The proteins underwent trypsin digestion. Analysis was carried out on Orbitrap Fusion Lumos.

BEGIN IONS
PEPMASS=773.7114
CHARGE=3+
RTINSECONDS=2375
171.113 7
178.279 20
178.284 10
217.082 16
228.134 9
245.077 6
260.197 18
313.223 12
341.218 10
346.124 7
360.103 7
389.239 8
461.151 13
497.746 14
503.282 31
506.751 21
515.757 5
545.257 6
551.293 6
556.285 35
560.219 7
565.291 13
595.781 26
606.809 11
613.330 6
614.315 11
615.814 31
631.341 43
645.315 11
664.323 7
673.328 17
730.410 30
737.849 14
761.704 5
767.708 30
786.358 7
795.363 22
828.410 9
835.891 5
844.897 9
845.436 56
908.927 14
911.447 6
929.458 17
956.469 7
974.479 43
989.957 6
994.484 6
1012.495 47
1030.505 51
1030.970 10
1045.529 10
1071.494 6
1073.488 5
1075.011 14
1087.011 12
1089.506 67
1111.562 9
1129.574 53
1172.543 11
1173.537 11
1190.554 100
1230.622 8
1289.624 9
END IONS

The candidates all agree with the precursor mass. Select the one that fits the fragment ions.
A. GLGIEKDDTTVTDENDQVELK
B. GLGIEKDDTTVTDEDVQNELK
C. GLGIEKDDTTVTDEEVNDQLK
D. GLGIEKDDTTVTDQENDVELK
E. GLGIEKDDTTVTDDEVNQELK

Answer: B (GLGIEKDDTTVTDEDVQNELK).

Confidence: high, 99%
Peak labels: 171.11 b2; 217.08 internal-DT; 228.13 b3; 245.08 internal-DE; 260.20 y2; 313.22 a4; 341.22 b4; 346.12 internal-TDE; 360.10 internal-DED; 389.24 y3; 461.15 internal-TDED; 503.28 y4; 506.75 b10-H2O^2+; 515.76 b10^2+; 545.26 y9^2+; 556.29 b11-H2O^2+; 565.29 b11^2+; 595.78 y10^2+; 606.81 b12-H2O^2+; 613.33 y5-H2O; 614.32 y5-NH3; 615.81 b12^2+; 631.34 y5; 645.32 y11^2+; 664.32 b13-H2O^2+; 673.33 b13^2+; 730.41 y6; 737.85 b14^2+; 767.71 precursor-H2O^3+; 786.36 b15-H2O^2+; 795.36 b15^2+; 828.41 b8; 835.89 b16-H2O^2+; 844.90 b16^2+; 845.44 y7; 908.93 b17^2+; 911.45 b9-H2O; 929.46 b9; 956.47 y8-H2O; 974.48 y8; 989.96 y17^2+; 1012.50 b10-H2O; 1030.51 b10; 1071.49 y9-H2O; 1075.01 y19^2+; 1087.01 b20^2+; 1089.51 y9; 1111.56 b11-H2O; 1129.57 b11; 1172.54 y10-H2O; 1173.54 y10-NH3; 1190.55 y10; 1230.62 b12; 1289.62 y11